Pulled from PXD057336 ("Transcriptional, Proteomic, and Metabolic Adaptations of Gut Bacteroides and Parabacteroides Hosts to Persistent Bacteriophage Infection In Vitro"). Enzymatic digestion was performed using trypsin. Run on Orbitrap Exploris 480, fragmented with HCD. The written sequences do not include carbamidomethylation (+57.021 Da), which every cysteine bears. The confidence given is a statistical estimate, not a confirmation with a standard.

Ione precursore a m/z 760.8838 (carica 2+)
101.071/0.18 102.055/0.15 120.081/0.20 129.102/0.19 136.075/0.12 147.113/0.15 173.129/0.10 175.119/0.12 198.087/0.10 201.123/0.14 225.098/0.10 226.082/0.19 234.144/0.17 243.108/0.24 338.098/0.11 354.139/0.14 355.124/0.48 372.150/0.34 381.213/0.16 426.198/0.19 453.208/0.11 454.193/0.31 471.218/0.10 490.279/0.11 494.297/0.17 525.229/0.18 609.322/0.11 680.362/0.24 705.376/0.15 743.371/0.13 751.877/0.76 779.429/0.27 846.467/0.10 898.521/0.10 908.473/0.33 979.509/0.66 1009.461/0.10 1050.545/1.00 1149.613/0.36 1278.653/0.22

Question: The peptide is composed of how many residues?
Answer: Peptide length = 14 residues.

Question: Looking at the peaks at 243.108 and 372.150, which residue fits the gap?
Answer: The match is glutamate (E): gap 129.042, residue mass 129.043.

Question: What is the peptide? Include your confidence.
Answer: QNEVAAEVADLFSK
Estimated probability: 99%
Close rivals: none

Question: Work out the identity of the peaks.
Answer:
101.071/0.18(a1) 102.055/0.15(Imm-E) 120.081/0.20(Imm-F) 129.102/0.19(y1-H2O) 136.075/0.12(?) 147.113/0.15(y1) 173.129/0.10(?) 175.119/0.12(?) 198.087/0.10(?) 201.123/0.14(?) 225.098/0.10(b2-H2O) 226.082/0.19(b2-NH3) 234.144/0.17(y2) 243.108/0.24(b2) 338.098/0.11(?) 354.139/0.14(b3-H2O) 355.124/0.48(b3-NH3) 372.150/0.34(b3) 381.213/0.16(y3) 426.198/0.19(?) 453.208/0.11(b4-H2O) 454.193/0.31(b4-NH3) 471.218/0.10(b4) 490.279/0.11(?) 494.297/0.17(y4) 525.229/0.18(b5-NH3) 609.322/0.11(y5) 680.362/0.24(y6) 705.376/0.15(?) 743.371/0.13(?) 751.877/0.76(precursor-H2O^2) 779.429/0.27(y7) 846.467/0.10(?) 898.521/0.10(?) 908.473/0.33(y8) 979.509/0.66(y9) 1009.461/0.10(b10-H2O) 1050.545/1.00(y10) 1149.613/0.36(y11) 1278.653/0.22(y12)

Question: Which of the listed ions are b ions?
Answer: b2, b3 and b4.

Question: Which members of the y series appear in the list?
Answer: y1, y2, y3, y4, y5, y6, y7, y8, y9, y10, y11 and y12.